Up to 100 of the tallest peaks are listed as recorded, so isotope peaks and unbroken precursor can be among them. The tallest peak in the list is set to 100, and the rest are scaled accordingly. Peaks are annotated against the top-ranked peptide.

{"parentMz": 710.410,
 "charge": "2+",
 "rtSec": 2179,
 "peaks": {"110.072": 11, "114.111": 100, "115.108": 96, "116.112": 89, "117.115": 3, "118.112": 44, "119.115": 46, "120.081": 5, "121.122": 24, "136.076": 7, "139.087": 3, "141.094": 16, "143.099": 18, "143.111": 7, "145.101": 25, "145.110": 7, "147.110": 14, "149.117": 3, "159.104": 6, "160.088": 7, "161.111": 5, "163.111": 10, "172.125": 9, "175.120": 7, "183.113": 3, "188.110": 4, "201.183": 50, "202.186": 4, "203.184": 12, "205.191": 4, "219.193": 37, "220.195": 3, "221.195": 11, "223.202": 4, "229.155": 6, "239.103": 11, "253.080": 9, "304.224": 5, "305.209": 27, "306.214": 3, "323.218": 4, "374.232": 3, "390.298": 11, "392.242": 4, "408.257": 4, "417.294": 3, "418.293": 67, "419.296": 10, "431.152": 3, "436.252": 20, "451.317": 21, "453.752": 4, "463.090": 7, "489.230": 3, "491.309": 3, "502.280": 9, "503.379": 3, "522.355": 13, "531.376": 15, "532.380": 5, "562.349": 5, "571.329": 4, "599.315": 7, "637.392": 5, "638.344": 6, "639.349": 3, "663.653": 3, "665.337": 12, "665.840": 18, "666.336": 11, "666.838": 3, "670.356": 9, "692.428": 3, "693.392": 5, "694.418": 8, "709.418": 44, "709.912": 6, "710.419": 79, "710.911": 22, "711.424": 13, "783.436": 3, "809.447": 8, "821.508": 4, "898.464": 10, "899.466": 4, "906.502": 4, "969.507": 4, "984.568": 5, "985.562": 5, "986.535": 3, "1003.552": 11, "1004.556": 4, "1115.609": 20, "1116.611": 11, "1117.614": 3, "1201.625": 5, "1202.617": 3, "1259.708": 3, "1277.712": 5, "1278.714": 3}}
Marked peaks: 114.11 [reporter ion]; 115.11 [reporter ion]; 116.11 [reporter ion]; 117.12 [reporter ion]; 118.11 [reporter ion]; 119.12 [reporter ion]; 121.12 [reporter ion]; 136.08 [Imm-Y]; 408.26 [a1]; 436.25 [b1]; 451.32 [y1]; 522.36 [y2]; 571.33 [a2]; 599.32 [b2]; 637.39 [y3]; 670.36 [b3]; 783.44 [b4]; 821.51 [y5]; 898.46 [b5]; 899.47 [b5 13C]; 969.51 [b6]; 984.57 [y6]
Ranking:
1. (+304.21)-MYALDAK(+304.21) - firm, 98%
PTMs: an iTRAQ 8-plex tag on the N-terminus and an iTRAQ 8-plex tag on K7
Molecular formula: C50[13C]14H106N14[15N]2O17S
Explained intensity: 39%
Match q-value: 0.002
Protein match: Succinate--CoA ligase [ADP-forming] subunit beta, mitochondrial (C7M84_000500, A0A3R7SY44)
Protein positions: 255-261
Organism: Penaeus vannamei
Neutral mass: 1418.805 Da
Order taken from the database: none

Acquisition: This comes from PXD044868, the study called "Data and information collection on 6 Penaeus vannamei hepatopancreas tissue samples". In terms of species, the sample is from Penaeus vannamei. Conditions of this sample: material: hepatopancreas; treatment: white spot syndrome virus infection; time: 12 h post infection. Proteins were subjected to digestion with trypsin. Spectra were acquired on Q Exactive HF.